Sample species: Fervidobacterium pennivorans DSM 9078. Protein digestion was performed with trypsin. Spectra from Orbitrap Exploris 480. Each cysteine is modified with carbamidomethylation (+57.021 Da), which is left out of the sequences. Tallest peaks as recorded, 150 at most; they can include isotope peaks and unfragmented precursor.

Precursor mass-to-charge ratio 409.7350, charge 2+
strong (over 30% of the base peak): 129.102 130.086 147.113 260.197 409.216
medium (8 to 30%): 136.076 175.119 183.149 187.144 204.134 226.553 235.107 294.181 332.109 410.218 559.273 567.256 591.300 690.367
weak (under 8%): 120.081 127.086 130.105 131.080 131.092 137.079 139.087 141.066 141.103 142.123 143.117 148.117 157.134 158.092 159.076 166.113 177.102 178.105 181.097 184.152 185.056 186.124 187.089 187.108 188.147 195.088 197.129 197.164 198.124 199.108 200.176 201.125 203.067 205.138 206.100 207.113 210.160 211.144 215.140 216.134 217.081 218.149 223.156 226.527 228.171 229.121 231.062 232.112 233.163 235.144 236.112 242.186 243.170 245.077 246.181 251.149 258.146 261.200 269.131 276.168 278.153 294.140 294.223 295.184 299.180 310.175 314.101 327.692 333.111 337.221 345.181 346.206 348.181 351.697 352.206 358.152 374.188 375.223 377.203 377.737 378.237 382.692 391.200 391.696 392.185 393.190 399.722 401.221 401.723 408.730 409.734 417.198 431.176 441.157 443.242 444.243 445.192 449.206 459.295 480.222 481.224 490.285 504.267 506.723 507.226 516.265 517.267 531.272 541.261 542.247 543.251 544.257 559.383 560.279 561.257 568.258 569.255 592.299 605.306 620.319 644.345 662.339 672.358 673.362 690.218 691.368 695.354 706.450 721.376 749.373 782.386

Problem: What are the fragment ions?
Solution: 147.113: y1 +K, 260.197: y2 +L, 375.223: y3 +D, 504.267: y4 +E, 591.300: y5 +S, 690.367: y6 +V, 228.171: b2 +KV, 559.273: b5 +SED, 672.358: b6 +L, 129.102: y1-H2O, 130.086: y1-NH3, 242.186: y2-H2O, 243.170: y2-NH3, 210.160: b2-H2O, 211.144: b2-NH3, 541.261: b5-H2O, 542.247: b5-NH3, 200.176: a2, 401.221: precursor-NH3++, 409.734: precursor++, 314.101: internal SED-H2O, 332.109: internal SED, 431.176: internal VSED, 445.192: internal SEDL, 130.105: y1-H2O iso1, 131.092: y1-NH3 iso1, 148.117: y1 iso1, 261.200: y2 iso1, 333.111: internal SED iso1, 401.723: precursor-NH3++ iso1, 543.251: b5-NH3 iso1, 544.257: b5-NH3 iso2, 560.279: b5 iso1, 592.299: y5 iso1, 673.362: b6 iso1, 691.368: y6 iso1

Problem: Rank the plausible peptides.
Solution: KVSEDLK
Estimated probability: 99%
Other contenders: none close

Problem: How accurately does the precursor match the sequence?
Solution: The deviation from the calculated m/z of 409.7345 is +1.1 ppm.

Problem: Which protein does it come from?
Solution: S-layer protein (Ferpe_0956, H9UC23), residues 145 to 151.

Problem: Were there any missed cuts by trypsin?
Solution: The enzyme failed to cut after K1, giving a count of 1.